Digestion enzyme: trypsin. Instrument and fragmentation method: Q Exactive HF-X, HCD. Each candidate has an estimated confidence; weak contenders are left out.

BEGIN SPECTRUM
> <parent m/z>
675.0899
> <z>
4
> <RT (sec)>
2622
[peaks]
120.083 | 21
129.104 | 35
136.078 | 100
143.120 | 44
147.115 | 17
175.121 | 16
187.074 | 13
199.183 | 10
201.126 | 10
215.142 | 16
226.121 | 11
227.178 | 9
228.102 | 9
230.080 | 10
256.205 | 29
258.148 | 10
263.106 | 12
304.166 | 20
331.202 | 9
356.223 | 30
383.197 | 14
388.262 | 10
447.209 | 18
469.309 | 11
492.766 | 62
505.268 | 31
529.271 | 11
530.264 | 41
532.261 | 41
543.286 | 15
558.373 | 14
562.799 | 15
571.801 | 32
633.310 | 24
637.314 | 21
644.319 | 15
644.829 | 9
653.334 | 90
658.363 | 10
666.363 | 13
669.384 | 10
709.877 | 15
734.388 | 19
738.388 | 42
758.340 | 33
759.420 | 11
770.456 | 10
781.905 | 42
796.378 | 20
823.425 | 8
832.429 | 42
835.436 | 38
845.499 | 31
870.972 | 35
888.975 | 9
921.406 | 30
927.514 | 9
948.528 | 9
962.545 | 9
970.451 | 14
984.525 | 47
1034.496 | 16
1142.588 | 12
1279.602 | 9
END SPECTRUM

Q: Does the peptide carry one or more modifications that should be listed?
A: No, nothing to report.

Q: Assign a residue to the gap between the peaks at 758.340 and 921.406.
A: Measured gap 163.066 versus residue mass 163.063: a match to tyrosine (Y).

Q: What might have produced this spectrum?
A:
1) GEKDVNDYLTSGIYGTPQTKPEER (99%)

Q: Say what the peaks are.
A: imm(Y) 136.078; y1 175.121; b2 187.074; LT internal 215.142; PQ internal 226.121; ND internal 230.080; EK internal 258.148; y2 304.166; y8^2 492.766; b5 529.271; y4 530.264; y9^2 543.286; y10-H2O^2 562.799; y10^2 571.801; y11^2 653.334; y5 658.363; y12^2 709.877; y13^2 738.388; b7 758.340; y14^2 781.905; y15-H2O^2 823.425; y15^2 832.429; y16^2 888.975; b8 921.406; y8 984.525; b9 1034.496; y10 1142.588; b12 1279.602

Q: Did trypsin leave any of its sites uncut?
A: The missed-cleavage count is 1, with no cut after K3.